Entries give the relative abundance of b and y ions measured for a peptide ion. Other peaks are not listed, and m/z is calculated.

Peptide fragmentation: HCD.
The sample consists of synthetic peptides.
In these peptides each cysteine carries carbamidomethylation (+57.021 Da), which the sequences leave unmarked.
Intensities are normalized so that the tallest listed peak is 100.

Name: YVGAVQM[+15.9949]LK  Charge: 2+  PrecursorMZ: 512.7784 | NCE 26
147.113 1 y(1)
260.197 1 y(2)
263.139 25 b(2)
317.683 1 y(5)(2+)
320.160 5 b(3)
353.202 1 y(6)(2+)
381.713 2 y(7)(2+)
391.198 3 b(4)
407.232 2 y(3)
431.247 4 y(8)(2+)
490.266 1 b(5)
535.291 5 y(4)
634.359 9 y(5)
705.396 4 y(6)
762.418 100 y(7)
765.360 1 b(7)
861.486 6 y(8)

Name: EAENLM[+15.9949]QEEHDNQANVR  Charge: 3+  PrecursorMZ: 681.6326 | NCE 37
175.119 52 y(1)
201.087 44 b(2)
274.187 19 y(2)
330.130 8 b(3)
388.230 33 y(3)
444.173 2 b(4)
459.267 58 y(4)
477.231 61 y(8)(2+)
541.752 12 y(9)(2+)
557.257 2 b(5)
587.326 32 y(5)
606.274 19 y(10)(2+)
614.251 1 b(10)(2+)
670.303 16 y(11)(2+)
701.369 98 y(6)
704.292 5 b(6)
743.821 29 y(12)(2+)
800.363 14 y(13)(2+)
816.396 100 y(7)
832.351 1 b(7)
857.384 4 y(14)(2+)
921.905 1 y(15)(2+)
953.455 63 y(8)
1082.497 35 y(9)
1211.540 25 y(10)
1339.599 12 y(11)

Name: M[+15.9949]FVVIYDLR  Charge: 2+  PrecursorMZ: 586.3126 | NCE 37
175.119 16 y(1)
288.203 100 y(2)
295.111 32 b(2)
394.180 41 b(3)
403.230 4 y(3)
493.248 3 b(4)
566.293 10 y(4)
679.377 31 y(5)
778.446 63 y(6)
877.514 38 y(7)
1024.583 7 y(8)

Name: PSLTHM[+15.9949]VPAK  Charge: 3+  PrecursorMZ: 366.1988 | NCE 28
147.113 60 y(1)
158.105 2 y(3)(2+)
185.092 23 b(2)
218.150 18 y(2)
268.645 42 b(5)(2+)
298.176 8 b(3)
315.203 100 y(3)
342.163 67 b(6)(2+)
349.686 20 y(6)(2+)
391.697 50 b(7)(2+)
399.224 8 b(4)
400.210 45 y(7)(2+)
414.271 26 y(4)
440.223 11 b(8)(2+)
475.742 3 b(9)(2+)
500.268 76 y(9)(2+)
536.283 17 b(5)
561.307 26 y(5)
683.318 9 b(6)
698.365 14 y(6)
782.387 21 b(7)
799.413 17 y(7)

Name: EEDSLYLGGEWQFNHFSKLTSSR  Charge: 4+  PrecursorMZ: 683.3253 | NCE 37
175.119 39 y(1)
259.092 13 b(2)
262.151 7 y(2)
349.183 22 y(3)
450.231 50 y(4)
531.788 29 y(9)(2+)
546.611 11 y(13)(3+)
563.315 41 y(5)
574.235 11 b(5)
588.810 13 y(10)(2+)
662.344 54 y(11)(2+)
691.410 18 y(6)
726.373 30 y(12)(2+)
778.442 65 y(7)
819.413 49 y(13)(2+)
912.445 18 y(15)(2+)
925.510 64 y(8)
940.956 100 y(16)(2+)
997.498 35 y(17)(2+)
1062.569 26 y(9)
1176.612 36 y(10)
1323.680 25 y(11)
1451.739 11 y(12)

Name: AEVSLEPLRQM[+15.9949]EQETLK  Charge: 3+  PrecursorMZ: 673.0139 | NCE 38
147.113 46 y(1)
201.087 100 b(2)
260.197 19 y(2)
300.155 6 b(3)
361.245 17 y(3)
387.187 4 b(4)
490.287 5 y(4)
618.346 4 y(5)
646.337 2 y(10)(2+)
694.864 13 y(11)(2+)
747.388 3 y(6)
759.385 4 y(12)(2+)
815.927 3 y(13)(2+)
859.443 6 y(14)(2+)
1388.720 2 y(11)

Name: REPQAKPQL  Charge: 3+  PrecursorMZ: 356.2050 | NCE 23
132.102 25 y(1)
256.135 9 b(4)(2+)
286.151 100 b(2)
291.653 2 b(5)(2+)
355.701 5 b(6)(2+)
357.213 29 y(3)
383.204 12 b(3)
391.232 3 y(7)(2+)
404.227 13 b(7)(2+)
468.257 17 b(8)(2+)
511.262 17 b(4)
556.345 31 y(5)
582.299 22 b(5)
684.404 1 y(6)
710.394 6 b(6)